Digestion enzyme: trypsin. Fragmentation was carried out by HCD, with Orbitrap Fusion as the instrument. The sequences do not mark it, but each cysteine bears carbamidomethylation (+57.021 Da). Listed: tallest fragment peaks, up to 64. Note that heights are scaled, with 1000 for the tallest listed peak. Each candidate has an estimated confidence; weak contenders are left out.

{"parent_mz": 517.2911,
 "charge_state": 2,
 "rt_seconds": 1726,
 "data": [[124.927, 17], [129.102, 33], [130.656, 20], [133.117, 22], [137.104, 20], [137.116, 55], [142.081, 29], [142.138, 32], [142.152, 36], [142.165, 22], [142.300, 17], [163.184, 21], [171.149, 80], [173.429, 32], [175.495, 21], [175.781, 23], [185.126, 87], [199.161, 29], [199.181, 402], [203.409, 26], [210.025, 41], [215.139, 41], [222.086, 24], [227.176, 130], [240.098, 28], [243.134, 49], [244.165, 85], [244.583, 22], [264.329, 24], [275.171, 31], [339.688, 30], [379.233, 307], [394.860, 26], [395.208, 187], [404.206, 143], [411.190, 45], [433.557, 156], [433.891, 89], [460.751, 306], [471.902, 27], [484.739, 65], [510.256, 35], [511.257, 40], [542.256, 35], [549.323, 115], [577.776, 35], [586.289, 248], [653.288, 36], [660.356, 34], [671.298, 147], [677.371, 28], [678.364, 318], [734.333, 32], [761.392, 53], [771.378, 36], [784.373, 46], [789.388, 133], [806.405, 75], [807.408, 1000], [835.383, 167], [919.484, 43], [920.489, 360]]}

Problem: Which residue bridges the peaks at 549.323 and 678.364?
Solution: The step is 129.041; glutamate (E) has residue mass 129.043 and matches it.

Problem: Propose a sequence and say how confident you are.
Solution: ILEENNR[+10.0083]K[+8.0142]
Posterior probability: 95%

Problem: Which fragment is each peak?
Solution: y(1)-H2O (137.116), a(2) (199.181), int(LE-CO) (215.139), b(2) (227.176), int(LE) (243.134), y(5)(2+) (339.688), y(6)-H2O(2+) (395.208), y(6)(2+) (404.206), y(7)(2+) (460.751), y(4) (549.323), y(5)-H2O (660.356), y(5) (678.364), y(6)-H2O (789.388), y(6) (807.408), y(7) (920.489)

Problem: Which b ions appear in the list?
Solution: b2.